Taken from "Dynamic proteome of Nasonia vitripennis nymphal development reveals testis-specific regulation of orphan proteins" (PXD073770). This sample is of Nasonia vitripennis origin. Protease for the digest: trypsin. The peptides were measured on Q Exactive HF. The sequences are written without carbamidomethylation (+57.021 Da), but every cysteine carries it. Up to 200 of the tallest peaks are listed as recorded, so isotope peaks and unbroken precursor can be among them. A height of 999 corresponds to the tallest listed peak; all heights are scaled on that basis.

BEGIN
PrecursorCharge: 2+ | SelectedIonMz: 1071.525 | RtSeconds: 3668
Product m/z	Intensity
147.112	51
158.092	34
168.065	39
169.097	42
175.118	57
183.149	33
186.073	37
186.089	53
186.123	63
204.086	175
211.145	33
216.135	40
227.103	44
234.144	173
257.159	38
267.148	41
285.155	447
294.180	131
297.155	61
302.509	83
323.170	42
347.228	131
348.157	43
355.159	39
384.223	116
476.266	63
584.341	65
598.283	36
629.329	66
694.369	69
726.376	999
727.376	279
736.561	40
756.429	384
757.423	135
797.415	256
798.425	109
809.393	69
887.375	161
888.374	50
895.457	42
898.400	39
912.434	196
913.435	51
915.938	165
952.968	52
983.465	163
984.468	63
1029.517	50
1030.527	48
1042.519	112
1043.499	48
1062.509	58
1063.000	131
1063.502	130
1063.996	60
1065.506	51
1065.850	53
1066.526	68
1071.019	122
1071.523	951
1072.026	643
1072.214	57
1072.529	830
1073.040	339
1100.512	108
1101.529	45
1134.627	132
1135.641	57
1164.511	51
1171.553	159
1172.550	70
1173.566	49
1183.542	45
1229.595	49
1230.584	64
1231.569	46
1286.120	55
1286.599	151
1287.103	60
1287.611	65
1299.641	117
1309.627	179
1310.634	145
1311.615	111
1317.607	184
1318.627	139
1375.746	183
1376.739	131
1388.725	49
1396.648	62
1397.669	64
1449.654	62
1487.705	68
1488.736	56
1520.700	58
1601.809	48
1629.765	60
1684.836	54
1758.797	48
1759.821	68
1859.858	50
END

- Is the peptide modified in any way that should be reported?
  Negative.

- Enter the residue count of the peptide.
  19 amino acid residues.

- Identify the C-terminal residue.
  Lysine, i.e. K.

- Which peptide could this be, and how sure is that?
  NAVVEDSQKAYQDAFEISK
Probability: 99%

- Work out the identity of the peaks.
  * 147.112 = y1
* 158.092 = a2
* 186.089 = b2
* 216.135 = y2-H2O
* 234.144 = y2
* 257.159 = a3
* 267.148 = b3-H2O
* 285.155 = b3
* 347.228 = y3
* 384.223 = b4
* 476.266 = y4
* 694.369 = y6
* 809.393 = y7
* 898.400 = b16²⁺
* 1042.519 = b10
* 1062.509 = p-H2O²⁺
* 1063.000 = p-NH3²⁺
* 1063.502 = p-NH3²⁺+i
* 1063.996 = p-NH3²⁺+2i
* 1100.512 = y9
* 1171.553 = y10
* 1172.550 = y10+i
* 1299.641 = y11
* 1629.765 = y14
* 1758.797 = y15

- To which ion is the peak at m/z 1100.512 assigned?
  m/z 1100.512 represents y9, namely the last 9 residues (YQDAFEISK), charge 1+.

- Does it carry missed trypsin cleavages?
  No cut occurred after K9, so the count is 1.